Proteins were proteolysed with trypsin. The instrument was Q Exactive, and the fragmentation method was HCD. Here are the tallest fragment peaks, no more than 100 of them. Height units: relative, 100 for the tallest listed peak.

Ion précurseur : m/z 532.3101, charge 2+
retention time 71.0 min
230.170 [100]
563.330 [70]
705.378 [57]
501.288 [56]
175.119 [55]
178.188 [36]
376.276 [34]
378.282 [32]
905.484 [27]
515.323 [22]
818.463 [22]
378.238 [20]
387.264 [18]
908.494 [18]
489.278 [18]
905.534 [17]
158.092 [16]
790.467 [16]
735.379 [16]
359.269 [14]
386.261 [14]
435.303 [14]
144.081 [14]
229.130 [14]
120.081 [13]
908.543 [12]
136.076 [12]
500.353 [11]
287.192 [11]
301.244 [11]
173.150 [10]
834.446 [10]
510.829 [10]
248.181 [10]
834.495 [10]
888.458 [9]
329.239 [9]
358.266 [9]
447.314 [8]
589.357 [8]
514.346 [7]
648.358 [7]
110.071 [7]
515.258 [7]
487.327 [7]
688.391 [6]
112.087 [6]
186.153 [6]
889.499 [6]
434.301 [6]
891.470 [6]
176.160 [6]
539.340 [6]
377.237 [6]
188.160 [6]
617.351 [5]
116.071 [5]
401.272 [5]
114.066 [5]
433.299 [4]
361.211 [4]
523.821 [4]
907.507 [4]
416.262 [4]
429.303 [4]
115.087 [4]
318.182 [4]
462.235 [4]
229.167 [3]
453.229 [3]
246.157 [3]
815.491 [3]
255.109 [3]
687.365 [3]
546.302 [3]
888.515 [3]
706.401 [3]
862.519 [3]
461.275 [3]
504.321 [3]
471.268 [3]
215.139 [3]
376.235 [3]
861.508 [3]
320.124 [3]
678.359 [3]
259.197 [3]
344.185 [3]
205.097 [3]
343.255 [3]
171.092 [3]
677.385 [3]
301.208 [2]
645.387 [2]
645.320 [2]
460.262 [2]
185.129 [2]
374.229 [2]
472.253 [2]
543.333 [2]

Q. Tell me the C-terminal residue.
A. R = arginine.

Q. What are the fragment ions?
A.
y1 +R: 175.12
y2 +A: 246.16
y4 +GL: 416.26
y5 +F: 563.33
y6 +D: 678.36
y7 +G: 735.38
b1 +(+229.16)-V: 329.24
b2 +G: 386.26
b3 +D: 501.29
b4 +F: 648.36
b5 +G: 705.38
b6 +L: 818.46
b7 +A: 889.50
y1-17: 158.09
y2-17: 229.13
y5-17: 546.30
b5-18: 687.37
a1: 301.24
a2: 358.27
a5: 677.39
a6: 790.47
a7: 861.51
int. FGL: 318.18
int. GDF: 320.12
imm R-17: 112.09
imm F: 120.08
intact tag: 230.17
a7 13C: 862.52

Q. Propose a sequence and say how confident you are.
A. (+229.16)-VGDFGLAR, probability 0.99

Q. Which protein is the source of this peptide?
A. Cyclin-dependent kinase 11A (CDK11A, Q9UQ88), residues 566 to 573 (not unique: other genes encoding it, 2).

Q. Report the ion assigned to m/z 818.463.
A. The signal at m/z 818.463 is annotated b6: the first 6 residues (VGDFGL), charge 1+.

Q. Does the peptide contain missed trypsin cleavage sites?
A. No.